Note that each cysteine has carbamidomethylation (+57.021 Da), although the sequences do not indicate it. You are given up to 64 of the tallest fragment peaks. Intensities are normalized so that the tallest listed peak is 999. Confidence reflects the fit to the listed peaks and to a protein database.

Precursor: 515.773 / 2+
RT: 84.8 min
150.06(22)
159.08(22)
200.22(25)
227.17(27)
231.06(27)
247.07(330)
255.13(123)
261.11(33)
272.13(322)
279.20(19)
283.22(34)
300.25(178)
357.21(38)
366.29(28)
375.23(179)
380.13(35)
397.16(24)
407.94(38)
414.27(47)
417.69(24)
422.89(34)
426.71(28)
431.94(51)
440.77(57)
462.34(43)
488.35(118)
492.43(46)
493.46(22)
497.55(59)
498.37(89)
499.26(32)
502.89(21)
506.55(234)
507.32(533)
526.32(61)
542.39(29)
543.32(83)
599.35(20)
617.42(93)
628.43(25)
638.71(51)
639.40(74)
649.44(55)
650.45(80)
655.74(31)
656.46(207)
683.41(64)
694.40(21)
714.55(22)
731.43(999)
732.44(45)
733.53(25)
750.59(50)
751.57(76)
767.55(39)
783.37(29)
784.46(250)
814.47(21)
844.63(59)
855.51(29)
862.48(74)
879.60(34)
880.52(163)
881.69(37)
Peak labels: 150.06 = y(1), 247.07 = y(2), 375.23 = y(3), 488.35 = y(4), 617.42 = y(5), 731.43 = y(6), 366.29 = y(6)^2, 300.25 = b(2), 414.27 = b(3), 543.32 = b(4), 656.46 = b(5), 784.46 = b(6), 599.35 = y(5)-18, 397.16 = b(3)-17, 526.32 = b(4)-17, 639.40 = b(5)-17, 767.55 = b(6)-17, 272.13 = a(2), 628.43 = a(5), 732.44 = y(6) M+1
Ranked matches: {"WLNELKPM": "confident, 99%"}
Modified residues: none; Explained intensity: 54%; Cleavages seen: 6 of 7; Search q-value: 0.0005; Observed mass: 1029.531 Da

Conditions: organism=Bacillus subtilis subsp. subtilis str. 168. Experimental condition: strain: 168 trp+; material: cells; extract: trypsin digest; method: LTQ Orbitrap Elite, CID. Digest: trypsin. Method used for fragmentation: CID. Fragments were measured at unit resolution, so match them within 0.5 m/z.